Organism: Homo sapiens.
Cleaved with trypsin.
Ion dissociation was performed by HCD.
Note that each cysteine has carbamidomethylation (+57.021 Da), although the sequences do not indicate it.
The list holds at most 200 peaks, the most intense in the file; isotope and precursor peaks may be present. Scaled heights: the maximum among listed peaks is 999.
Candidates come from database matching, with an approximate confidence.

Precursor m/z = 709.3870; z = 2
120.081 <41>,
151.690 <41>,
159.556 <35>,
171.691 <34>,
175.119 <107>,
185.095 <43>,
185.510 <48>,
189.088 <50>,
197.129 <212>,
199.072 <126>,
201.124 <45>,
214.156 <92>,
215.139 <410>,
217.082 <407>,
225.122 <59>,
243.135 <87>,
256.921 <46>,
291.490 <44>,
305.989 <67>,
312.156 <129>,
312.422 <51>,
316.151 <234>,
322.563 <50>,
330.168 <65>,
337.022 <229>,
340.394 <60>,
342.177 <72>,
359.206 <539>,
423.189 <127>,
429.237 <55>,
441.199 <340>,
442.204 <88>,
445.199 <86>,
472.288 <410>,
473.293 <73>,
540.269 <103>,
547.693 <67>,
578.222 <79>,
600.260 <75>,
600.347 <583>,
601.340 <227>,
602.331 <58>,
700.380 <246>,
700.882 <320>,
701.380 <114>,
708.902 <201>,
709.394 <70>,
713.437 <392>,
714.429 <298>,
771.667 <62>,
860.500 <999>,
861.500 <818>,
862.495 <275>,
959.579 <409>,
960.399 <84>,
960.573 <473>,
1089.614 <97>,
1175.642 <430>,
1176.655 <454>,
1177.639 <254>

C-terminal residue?
Residue: arginine (R).

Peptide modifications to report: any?
Yes, modified as follows: deamidation on Q1.

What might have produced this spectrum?
Q[+0.9840]LSEVFIQLPSR (very high, 99%)

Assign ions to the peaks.
120.08: F immonium, 175.12: y1, 185.10: PS internal, 189.09: SE-CO internal, 199.07: SE-H2O internal, 201.12: LS internal, 215.14: a2, 217.08: SE internal, 225.12: b2-H2O, 243.14: b2, 312.16: b3-H2O, 316.15: SEV internal, 330.17: b3, 342.18: y3-NH3, 359.21: y3, 429.24: LSEV internal, 441.20: b4-H2O, 442.20: b4-H2O M+1, 472.29: y4, 473.29: y4 M+1, 540.27: b5-H2O, 600.35: y5, 700.38: p-H2O 2+, 700.88: p-NH3 2+, 701.38: p-NH3 2+ M+1, 709.39: p 2+, 713.44: y6, 860.50: y7, 861.50: y7 M+1, 959.58: y8, 1175.64: y10, 1176.66: y10 M+1

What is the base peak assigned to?
The peak at m/z 860.500 is assigned to y7, which represents the last 7 residues (FIQLPSR), charge 1+.